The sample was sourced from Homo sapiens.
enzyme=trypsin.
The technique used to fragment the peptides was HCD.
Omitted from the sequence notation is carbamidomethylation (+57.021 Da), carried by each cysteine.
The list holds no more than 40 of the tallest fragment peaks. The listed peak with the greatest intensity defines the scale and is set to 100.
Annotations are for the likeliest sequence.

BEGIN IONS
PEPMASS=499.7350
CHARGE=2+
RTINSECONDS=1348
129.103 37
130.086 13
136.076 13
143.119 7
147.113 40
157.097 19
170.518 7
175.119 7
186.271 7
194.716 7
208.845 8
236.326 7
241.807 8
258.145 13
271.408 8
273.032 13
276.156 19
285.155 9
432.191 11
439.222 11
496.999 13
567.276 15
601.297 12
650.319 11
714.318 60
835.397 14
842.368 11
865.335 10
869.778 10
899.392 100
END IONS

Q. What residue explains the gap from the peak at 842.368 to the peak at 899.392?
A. Observed difference: 57.024. Matching residue: glycine (G). Residue mass: 57.021.

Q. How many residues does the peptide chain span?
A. Its length is 8 residues.

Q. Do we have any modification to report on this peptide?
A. Modified: yes (oxidation on M4).

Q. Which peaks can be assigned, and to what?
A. 147.113 = y1 +K, 276.156 = y2 +E, 439.222 = y3 +Y, 567.276 = y4 +Q, 714.318 = y5 +M(ox), 842.368 = y6 +Q, 899.392 = y7 +G, 157.097 = b2 +VG, 285.155 = b3 +Q, 432.191 = b4 +M(ox), 130.086 = y1-NH3, 258.145 = y2-H2O, 650.319 = y5-CH4SO, 835.397 = y7-CH4SO, 129.103 = a2, 136.076 = Imm-Y

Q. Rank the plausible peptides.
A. VGQM(ox)QYEK [0.99]

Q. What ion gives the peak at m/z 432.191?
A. m/z: 432.191 | Ion: b4 | Description: the first 4 residues (VGQM), charge 1+

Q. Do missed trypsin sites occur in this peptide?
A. Zero.

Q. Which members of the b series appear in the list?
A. b2, b3 and b4.